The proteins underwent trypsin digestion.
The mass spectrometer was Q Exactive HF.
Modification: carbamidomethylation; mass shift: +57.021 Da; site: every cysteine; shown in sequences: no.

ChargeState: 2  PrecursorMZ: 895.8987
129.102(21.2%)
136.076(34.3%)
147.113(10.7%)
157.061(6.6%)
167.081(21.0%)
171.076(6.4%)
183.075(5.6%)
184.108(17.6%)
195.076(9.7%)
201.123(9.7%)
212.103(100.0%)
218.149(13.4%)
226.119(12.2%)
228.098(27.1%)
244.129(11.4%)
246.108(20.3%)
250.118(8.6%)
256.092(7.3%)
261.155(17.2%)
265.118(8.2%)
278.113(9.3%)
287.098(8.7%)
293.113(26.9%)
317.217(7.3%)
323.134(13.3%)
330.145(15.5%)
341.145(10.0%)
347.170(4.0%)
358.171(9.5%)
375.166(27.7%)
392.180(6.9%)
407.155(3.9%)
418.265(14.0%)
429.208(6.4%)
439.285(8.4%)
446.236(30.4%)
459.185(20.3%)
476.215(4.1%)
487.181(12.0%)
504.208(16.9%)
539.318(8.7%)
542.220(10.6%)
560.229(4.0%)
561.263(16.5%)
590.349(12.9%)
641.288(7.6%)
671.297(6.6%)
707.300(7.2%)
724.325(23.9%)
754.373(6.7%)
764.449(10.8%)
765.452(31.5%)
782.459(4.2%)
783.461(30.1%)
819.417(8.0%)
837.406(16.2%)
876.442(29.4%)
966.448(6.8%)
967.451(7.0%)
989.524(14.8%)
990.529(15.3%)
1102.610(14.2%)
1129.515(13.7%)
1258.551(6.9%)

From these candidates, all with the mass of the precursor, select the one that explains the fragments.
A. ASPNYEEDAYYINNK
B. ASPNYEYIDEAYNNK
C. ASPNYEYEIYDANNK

C; ASPNYEYEIYDANNK. Matched ions (b and y): 4 for A, 5 for B and 9 for C.

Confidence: 99%
Matched peaks: 147.113 -> y1 +K, 261.155 -> y2 +N, 446.236 -> y4 +AN, 561.263 -> y5 +D, 724.325 -> y6 +Y, 837.406 -> y7 +I, 966.448 -> y8 +E, 1129.515 -> y9 +Y, 1258.551 -> y10 +E, 129.102 -> y1-18, 244.129 -> y2-17, 358.171 -> y3-17, 429.208 -> y4-17, 707.300 -> y6-17, 375.166 -> internal PNY, 392.180 -> internal IYD, 407.155 -> internal NYE, 504.208 -> internal PNYE, 136.076 -> imm. Y, 967.451 -> y8 13C